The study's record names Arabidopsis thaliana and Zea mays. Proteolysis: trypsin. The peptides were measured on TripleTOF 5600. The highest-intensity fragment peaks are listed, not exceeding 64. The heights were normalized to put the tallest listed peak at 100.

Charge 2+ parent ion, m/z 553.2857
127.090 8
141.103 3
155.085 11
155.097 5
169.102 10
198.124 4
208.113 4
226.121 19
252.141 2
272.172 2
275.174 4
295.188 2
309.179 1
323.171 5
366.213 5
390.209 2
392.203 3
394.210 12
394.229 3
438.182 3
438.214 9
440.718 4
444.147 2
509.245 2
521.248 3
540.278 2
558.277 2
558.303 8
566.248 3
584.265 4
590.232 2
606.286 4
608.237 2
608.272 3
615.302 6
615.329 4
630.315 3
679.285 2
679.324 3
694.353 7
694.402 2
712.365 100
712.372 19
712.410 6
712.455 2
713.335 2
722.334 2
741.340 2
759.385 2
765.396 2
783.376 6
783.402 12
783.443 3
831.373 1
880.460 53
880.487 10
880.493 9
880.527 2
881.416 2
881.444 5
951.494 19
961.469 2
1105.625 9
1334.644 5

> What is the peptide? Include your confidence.
GPAPAPGPADGAK
ID confidence: confident, 99%

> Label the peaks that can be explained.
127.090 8 a2+
141.103 3 n/a
155.085 11 b2+
155.097 5 n/a
169.102 10 n/a
198.124 4 a3+
208.113 4 b3-H2O+
226.121 19 b3+
252.141 2 n/a
272.172 2 n/a
275.174 4 y3+
295.188 2 n/a
309.179 1 n/a
323.171 5 b4+
366.213 5 a5+
390.209 2 y4+
392.203 3 y9++
394.210 12 b5+
394.229 3 n/a
438.182 3 n/a
438.214 9 n/a
440.718 4 y10++
444.147 2 n/a
509.245 2 n/a
521.248 3 n/a
540.278 2 y6-H2O+
558.277 2 y6+
558.303 8 n/a
566.248 3 n/a
584.265 4 n/a
590.232 2 n/a
606.286 4 n/a
608.237 2 n/a
608.272 3 n/a
615.302 6 y7+
615.329 4 n/a
630.315 3 n/a
679.285 2 n/a
679.324 3 n/a
694.353 7 y8-H2O+
694.402 2 n/a
712.365 100 y8+
712.372 19 n/a
712.410 6 n/a
712.455 2 n/a
713.335 2 n/a
722.334 2 n/a
741.340 2 n/a
759.385 2 n/a
765.396 2 y9-H2O+
783.376 6 n/a
783.402 12 y9+
783.443 3 n/a
831.373 1 n/a
880.460 53 y10+
880.487 10 n/a
880.493 9 n/a
880.527 2 n/a
881.416 2 n/a
881.444 5 n/a
951.494 19 y11+
961.469 2 n/a
1105.625 9 n/a
1334.644 5 n/a

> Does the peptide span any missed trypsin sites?
Zero missed sites.

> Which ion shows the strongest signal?
The ion at m/z 712.365 is y8+, corresponding to the last 8 residues (PGPADGAK), charge 1+.

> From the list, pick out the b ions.
b2, b3, b4 and b5.

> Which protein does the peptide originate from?
Single-stranded DNA binding protein Ssb-like OB fold domain-containing protein (At4g28440_1, A0A8J8XCU5, Zea mays), residues 25 to 37.